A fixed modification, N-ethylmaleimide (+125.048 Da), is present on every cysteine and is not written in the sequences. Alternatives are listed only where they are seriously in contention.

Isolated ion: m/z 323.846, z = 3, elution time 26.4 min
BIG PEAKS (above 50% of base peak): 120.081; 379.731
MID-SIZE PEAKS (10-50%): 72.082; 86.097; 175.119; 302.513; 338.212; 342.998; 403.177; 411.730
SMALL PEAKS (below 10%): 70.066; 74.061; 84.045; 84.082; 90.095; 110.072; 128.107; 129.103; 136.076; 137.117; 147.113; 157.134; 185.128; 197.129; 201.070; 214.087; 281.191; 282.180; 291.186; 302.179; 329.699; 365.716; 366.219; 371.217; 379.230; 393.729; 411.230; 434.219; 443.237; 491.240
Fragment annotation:
imm P	70.07
imm L/I	86.10
imm F	120.08
y1	185.13
y4^2	281.19
y2	282.18
precursor-CH4SO^3	302.51
y5-NH3^2	329.70
y5^2	338.21
y6-CH4SO^2	379.73
y6^2	411.73
First choice: FM(ox)NLR(+10)PR(+10), very strong
Modifications: oxidation on M2, a heavy SILAC label on R5 and a heavy SILAC label on R7
Molecular formula: C29[13C]12H68N6[15N]8O10S
Matched intensity: 62%
Bond coverage: 5 of 6
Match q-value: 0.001
Taxon: Drosophila melanogaster
Order taken from the database: L4-R5

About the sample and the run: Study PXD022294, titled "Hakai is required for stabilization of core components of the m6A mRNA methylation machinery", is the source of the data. This sample is of Drosophila melanogaster origin. Experimental condition: strain: S2R+; material: cells; silac mix: Hakai knockdown (heavy) vs lacZ control knockdown (light), forward. The protease here was trypsin. Mass spectrometer: Q Exactive Plus. Fragmentation method: HCD.